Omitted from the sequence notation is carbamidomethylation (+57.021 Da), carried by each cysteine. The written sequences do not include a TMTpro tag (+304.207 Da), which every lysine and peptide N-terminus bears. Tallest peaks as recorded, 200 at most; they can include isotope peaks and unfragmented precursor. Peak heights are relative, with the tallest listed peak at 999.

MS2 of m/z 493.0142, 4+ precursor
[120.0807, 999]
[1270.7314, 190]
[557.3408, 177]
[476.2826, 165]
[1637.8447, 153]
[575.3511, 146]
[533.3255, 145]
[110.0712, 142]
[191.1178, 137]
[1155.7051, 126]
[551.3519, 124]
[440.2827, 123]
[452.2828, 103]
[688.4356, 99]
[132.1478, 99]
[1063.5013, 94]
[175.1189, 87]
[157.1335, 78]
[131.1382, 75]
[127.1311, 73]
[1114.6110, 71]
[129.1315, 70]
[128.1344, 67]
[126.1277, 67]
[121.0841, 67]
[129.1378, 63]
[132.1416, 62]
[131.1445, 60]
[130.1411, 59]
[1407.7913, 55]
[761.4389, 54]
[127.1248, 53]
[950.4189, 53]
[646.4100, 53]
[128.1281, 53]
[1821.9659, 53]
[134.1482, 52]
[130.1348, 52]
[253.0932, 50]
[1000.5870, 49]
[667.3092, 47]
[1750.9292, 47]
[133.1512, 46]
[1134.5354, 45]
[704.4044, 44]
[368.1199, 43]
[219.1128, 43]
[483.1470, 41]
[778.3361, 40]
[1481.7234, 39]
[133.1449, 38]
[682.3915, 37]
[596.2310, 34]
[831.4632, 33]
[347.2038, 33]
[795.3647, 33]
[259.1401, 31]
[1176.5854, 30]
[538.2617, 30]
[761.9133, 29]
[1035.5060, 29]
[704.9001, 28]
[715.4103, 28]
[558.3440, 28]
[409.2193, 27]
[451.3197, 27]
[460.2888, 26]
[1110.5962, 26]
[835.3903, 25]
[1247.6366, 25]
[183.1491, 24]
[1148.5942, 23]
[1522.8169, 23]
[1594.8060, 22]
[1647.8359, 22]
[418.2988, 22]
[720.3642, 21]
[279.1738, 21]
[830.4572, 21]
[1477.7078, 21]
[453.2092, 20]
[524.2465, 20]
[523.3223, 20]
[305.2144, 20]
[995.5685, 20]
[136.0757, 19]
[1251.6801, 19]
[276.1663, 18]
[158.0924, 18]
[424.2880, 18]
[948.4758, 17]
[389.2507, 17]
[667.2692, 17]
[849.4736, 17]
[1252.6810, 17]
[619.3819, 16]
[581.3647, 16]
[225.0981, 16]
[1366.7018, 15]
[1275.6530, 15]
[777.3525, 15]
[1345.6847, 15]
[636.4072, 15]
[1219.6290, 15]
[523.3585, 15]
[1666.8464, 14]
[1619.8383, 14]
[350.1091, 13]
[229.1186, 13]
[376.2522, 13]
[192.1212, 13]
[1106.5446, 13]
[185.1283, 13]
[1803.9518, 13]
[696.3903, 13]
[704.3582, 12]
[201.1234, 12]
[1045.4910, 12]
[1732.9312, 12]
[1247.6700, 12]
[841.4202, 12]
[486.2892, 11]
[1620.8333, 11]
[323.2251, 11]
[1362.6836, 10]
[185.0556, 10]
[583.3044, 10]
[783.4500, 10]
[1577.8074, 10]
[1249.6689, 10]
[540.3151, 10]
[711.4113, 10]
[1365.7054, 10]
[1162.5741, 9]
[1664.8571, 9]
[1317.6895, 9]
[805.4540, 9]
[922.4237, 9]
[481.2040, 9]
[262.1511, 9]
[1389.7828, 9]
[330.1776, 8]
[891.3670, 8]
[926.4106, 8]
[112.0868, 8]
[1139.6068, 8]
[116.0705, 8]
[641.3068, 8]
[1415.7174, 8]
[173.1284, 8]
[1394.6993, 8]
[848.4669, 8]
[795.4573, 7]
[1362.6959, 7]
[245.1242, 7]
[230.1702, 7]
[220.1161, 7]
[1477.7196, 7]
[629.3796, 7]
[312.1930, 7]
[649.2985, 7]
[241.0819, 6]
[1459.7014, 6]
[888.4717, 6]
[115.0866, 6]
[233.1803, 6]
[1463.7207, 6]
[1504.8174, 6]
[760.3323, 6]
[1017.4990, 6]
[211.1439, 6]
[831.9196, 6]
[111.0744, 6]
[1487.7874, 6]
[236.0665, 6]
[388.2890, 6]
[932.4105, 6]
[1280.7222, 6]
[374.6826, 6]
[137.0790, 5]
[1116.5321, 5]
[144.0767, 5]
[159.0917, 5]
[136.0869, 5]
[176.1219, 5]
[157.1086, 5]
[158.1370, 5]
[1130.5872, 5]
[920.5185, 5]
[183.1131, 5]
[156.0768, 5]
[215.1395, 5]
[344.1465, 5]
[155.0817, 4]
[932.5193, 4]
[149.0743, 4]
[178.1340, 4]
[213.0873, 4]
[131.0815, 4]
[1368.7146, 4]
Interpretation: FAIDDHDYLVSLTR, confident
Formula: C83[13C]7H138N20[15N]2O27
Intensity explained: 51%
Bonds covered: 9 of 13
Protein: Phosphatidylinositol 5-phosphate 4-kinase type-2 gamma (Pip4k2c, O88370)
Precursor neutral mass: 1968.028 Da
Residues the ladder does not order: D4-Y8
Matched peaks: 175.12: y1, 276.17: y2, 389.25: y3, 476.28: y4, 575.35: y5, 688.44: y6, 452.28: b1, 523.32: b2, 636.41: b3, 641.31: b8++, 1394.70: b9, 157.11: y1-H2O, 158.09: y1-NH3, 259.14: y2-NH3, 557.34: y5-H2O, 279.17: y5-H2O++, 424.29: a1, 1366.70: a9, 157.13: internal AI-CO, 173.13: internal SL-CO, 183.11: internal SL-H2O, 185.13: internal AI, 201.12: internal SL, 215.14: internal LT, 225.10: internal DH-CO, 229.12: internal ID, 253.09: internal DH, 344.15: internal IDD, 368.12: internal DDH, 481.20: internal IDDH, 483.15: internal DDHD, 110.07: immonium H, 112.09: immonium R-NH3, 120.08: immonium F, 136.08: immonium Y, 305.21: intact tag, 126.13: reporter ion, 127.12: reporter ion, 127.13: reporter ion, 128.13: reporter ion, 128.13: reporter ion, 129.13: reporter ion, 129.14: reporter ion, 130.13: reporter ion, 130.14: reporter ion, 131.14: reporter ion, 131.14: reporter ion, 132.14: reporter ion, 132.15: reporter ion, 133.14: reporter ion, 133.15: reporter ion, 134.15: reporter ion, 111.07: immonium H M+1, 121.08: immonium F M+1, 137.08: immonium Y M+1, 158.14: internal AI-CO M+1, 176.12: y1 M+1, 558.34: y5-H2O M+1

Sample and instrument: Taxonomy: Rattus norvegicus. Experimental condition: material: hippocampus; time: young adult (8 weeks old at start); tmt mix: ethanol gavage and water gavage rats; fraction: 3. Peptides were generated by digestion with trypsin. Run on Q Exactive HF.